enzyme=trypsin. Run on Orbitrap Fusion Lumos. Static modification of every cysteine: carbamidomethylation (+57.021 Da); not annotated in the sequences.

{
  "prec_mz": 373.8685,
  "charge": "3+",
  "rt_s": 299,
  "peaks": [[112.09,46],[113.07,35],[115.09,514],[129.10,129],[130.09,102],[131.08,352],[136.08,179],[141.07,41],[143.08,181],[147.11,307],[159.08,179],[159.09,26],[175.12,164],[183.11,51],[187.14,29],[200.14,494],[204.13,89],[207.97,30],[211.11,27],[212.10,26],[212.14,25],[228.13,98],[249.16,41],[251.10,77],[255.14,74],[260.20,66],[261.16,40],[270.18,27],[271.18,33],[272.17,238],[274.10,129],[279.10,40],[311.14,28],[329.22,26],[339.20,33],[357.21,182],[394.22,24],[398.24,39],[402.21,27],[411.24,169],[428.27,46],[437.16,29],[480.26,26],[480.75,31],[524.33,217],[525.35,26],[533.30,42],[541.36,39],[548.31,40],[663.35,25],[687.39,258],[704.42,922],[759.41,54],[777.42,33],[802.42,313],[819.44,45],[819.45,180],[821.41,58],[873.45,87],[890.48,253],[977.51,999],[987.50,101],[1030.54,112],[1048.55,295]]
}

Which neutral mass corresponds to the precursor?
1118.584 Da. Working: subtract the proton mass 1.00728 from the m/z, then multiply by 3.

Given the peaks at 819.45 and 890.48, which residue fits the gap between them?
A gap of 71.03 fits alanine (A), residue mass 71.04.

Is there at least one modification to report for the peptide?
No, nothing to report.

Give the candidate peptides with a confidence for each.
AASADYLRPR
Estimated probability: 0.99

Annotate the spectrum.
977.51 y8; 704.42 y5; 115.09 a2; 131.08 int. AS-CO; 802.42 y6-NH3; 1048.55 y9; 687.39 y5-NH3; 890.48 y7; 272.17 y2; 524.33 y4-NH3; 143.08 b2; 819.45 y6; 136.08 imm Y; 159.08 int. AS; 411.24 y3-NH3; 175.12 y1; 274.10 int. SAD; 1030.54 y9-H2O; 873.45 y7-NH3; 251.10 int. DY-CO; 255.14 y2-NH3; 112.09 imm R-NH3; 428.27 y3; 141.07 int. AS-H2O; 279.10 int. DY; 541.36 y4; 271.18 y4^2; 480.75 y8-H2O^2 13C; 437.16 int. SADY; 212.10 b3-H2O; 480.26 y8-H2O^2

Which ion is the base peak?
The peak at m/z 977.51 is assigned to y8, which represents the last 8 residues (SADYLRPR), charge 1+.

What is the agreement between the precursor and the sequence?
The calculated m/z is 373.8684, so the error is +0.4 ppm.

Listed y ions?
y1, y2, y3, y4, y5, y6, y7, y8 and y9.